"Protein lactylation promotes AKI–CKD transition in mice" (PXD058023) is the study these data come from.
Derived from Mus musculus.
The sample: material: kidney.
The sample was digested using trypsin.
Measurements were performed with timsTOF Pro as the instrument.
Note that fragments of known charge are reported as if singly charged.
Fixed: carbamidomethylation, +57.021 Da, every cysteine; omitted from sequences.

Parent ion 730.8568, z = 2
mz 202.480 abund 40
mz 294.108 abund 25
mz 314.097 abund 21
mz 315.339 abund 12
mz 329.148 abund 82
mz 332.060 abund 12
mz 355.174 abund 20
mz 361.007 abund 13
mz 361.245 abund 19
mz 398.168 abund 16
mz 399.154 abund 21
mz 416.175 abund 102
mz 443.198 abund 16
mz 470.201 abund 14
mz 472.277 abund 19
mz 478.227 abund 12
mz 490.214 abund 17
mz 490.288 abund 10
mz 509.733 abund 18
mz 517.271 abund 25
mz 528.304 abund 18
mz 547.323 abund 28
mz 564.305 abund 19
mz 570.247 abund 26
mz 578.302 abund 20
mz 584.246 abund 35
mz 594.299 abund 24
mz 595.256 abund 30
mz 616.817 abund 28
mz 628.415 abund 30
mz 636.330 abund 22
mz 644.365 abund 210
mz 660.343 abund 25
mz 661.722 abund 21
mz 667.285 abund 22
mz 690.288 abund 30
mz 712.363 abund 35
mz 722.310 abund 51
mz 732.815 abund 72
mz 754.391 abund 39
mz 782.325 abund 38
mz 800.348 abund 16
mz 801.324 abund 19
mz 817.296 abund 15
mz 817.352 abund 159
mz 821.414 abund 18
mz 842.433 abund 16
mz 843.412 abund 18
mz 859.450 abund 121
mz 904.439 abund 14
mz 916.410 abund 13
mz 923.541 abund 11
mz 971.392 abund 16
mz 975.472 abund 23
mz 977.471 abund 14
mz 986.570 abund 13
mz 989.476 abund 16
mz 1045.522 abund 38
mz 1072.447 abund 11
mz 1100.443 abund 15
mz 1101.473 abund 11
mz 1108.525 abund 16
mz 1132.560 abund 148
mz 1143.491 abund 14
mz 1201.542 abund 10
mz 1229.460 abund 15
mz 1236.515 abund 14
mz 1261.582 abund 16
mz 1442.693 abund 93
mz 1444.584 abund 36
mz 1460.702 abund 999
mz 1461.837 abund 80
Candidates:
  NDVSWSQPGEK(+86.04)K [0.80]
  NDVSWSQPGEKK(+86.04) [0.10]
These differ only in where the modification sits.
Species: Mus musculus
Peak annotations for the first candidate: y2 at 361.245; y3 at 490.288; y5 at 644.365; y7 at 859.450; y8 at 1045.522; y9 at 1132.560; b3 at 329.148; b4 at 416.175; b7 at 817.352; b10 at 1100.443; y3-H2O at 472.277; y7-NH3 at 842.433; b4-H2O at 398.168; b4-NH3 at 399.154; b5-H2O at 584.246; parent at 1460.702